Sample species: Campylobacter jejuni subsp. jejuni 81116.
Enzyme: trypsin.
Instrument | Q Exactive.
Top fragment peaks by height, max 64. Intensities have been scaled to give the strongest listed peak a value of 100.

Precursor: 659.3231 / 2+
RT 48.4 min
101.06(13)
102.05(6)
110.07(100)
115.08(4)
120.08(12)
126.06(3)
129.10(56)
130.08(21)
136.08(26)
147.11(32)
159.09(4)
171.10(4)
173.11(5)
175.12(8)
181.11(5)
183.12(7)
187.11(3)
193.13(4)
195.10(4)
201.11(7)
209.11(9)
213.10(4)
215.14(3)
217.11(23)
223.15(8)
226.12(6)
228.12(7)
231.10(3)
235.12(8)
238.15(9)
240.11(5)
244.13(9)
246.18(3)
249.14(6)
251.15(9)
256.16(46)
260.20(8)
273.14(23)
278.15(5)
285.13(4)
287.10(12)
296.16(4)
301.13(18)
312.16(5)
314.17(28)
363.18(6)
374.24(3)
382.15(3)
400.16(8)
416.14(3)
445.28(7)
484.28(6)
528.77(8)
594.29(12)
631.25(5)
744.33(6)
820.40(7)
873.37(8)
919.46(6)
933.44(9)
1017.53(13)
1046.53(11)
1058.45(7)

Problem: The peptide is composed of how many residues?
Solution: 11 residues long.

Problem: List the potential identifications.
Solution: HYSNELEANIK, very strong, 99%

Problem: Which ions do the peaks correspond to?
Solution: y1 147.11 | y2 260.20 | y3 374.24 | y4 445.28 | y9 1017.53 | b2 301.13 | b5 631.25 | b6 744.33 | b7 873.37 | b9 1058.45 | y1-18 129.10 | a2 273.14 | immonium E 102.05 | immonium H 110.07 | immonium Y 136.08

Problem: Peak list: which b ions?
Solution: b2, b5, b6, b7 and b9.

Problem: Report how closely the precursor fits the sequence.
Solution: Taking 659.3253 as the calculated m/z, the error equals -3.4 ppm.